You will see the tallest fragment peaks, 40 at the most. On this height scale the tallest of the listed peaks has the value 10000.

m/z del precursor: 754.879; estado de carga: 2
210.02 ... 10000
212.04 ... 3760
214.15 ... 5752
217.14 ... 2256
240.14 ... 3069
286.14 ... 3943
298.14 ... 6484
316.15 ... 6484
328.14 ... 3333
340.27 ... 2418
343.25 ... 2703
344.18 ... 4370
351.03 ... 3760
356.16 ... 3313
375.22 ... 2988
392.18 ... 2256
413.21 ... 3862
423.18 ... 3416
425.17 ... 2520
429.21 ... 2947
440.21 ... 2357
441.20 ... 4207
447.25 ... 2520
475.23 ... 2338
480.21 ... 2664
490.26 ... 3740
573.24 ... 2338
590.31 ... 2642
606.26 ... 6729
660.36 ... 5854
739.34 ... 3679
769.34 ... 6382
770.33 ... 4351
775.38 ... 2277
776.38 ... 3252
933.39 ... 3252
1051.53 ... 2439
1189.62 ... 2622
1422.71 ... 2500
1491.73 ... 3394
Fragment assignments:
375.22 → y(3)
490.26 → y(4)
660.36 → y(6)
775.38 → y(7)
1051.53 → y(9)
440.21 → b(4)-H2O
441.20 → b(4)-NH3
214.15 → a(2)
What it could be:
1. QLDTYLDGIDDLK | 0.90
PTMs: none; Calculated mass: 1507.7406 Da; Matched intensity: 20%; Backbone bonds with an ion: 5 of 12; Protein: Mitochondrial COX1 translation regulator PET309 (PET309, P32522); Location: 896-908; Protein's organism: Saccharomyces cerevisiae; Measured neutral mass: 1507.743 Da; Order taken from the database: Q1-T4, Y5-L6, G8-I9, D11-K13

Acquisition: In terms of species, the sample is from Saccharomyces cerevisiae. Recorded for this sample: material: mitochondria. Digest: trypsin. The peptides were measured on impact II. Note that fragments of known charge are reported as if singly charged.